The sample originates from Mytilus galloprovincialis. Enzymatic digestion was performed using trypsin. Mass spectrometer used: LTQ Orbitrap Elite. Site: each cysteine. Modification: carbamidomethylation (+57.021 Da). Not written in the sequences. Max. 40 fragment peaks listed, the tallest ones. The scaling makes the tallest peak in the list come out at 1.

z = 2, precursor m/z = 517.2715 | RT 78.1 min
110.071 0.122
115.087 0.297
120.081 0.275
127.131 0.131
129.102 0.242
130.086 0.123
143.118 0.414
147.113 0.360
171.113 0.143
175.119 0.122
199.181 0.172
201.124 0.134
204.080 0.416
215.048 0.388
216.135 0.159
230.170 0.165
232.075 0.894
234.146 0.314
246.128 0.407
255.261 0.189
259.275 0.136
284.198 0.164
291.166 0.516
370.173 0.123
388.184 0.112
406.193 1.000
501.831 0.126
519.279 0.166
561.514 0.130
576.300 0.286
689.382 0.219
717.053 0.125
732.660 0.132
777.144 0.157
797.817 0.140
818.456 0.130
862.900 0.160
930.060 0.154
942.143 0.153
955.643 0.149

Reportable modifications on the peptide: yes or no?
Modifications to report: none.

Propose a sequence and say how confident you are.
ACIIGLDGSK
Confidence: 99%
Not ruled out: none

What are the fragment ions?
{"129.102": "y1-H2O", "130.086": "y1-NH3", "143.118": "IG-CO internal", "147.113": "y1", "171.113": "IG internal", "204.080": "a2", "216.135": "y2-H2O", "232.075": "b2", "234.146": "y2", "284.198": "IIG internal", "291.166": "y3", "388.184": "y4-H2O", "406.193": "y4", "519.279": "y5", "576.300": "y6", "689.382": "y7"}

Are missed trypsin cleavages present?
No missed cleavages.